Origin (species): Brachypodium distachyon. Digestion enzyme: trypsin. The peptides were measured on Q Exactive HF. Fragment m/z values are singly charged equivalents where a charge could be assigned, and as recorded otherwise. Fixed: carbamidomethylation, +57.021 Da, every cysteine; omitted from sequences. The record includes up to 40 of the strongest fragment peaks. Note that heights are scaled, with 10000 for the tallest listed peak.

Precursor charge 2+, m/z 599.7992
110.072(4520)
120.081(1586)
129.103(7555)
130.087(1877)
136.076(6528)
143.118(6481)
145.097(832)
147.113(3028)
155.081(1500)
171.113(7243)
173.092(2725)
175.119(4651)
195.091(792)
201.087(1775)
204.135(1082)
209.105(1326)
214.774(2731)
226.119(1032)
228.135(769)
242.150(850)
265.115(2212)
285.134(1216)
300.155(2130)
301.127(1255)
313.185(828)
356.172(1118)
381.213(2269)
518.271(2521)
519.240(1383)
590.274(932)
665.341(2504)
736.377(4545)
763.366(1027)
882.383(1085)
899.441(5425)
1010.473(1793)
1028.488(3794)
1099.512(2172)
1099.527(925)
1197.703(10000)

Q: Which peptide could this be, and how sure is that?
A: VAEYAFHYAK
Reliability: very high, 99%

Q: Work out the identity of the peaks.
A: 110.072: imm. H; 120.081: imm. F; 129.103: y(1)-H2O; 130.087: y(1)-NH3; 136.076: imm. Y; 143.118: a(2); 147.113: y(1); 171.113: b(2); 173.092: AE-CO internal; 201.087: AE internal; 285.134: FH internal; 300.155: b(3); 301.127: HY internal; 356.172: AFH internal; 381.213: y(3); 518.271: y(4); 665.341: y(5); 736.377: y(6); 899.441: y(7); 1010.473: y(8)-H2O; 1028.488: y(8); 1099.527: y(9)

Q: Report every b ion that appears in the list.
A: b2 and b3.

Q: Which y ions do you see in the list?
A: y1, y3, y4, y5, y6, y7, y8 and y9.

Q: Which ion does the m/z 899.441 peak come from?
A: m/z 899.441 represents y(7), namely the last 7 residues (YAFHYAK), charge 1+.

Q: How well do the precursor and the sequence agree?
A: Referenced to the computed m/z of 599.7982, the error is +1.7 ppm.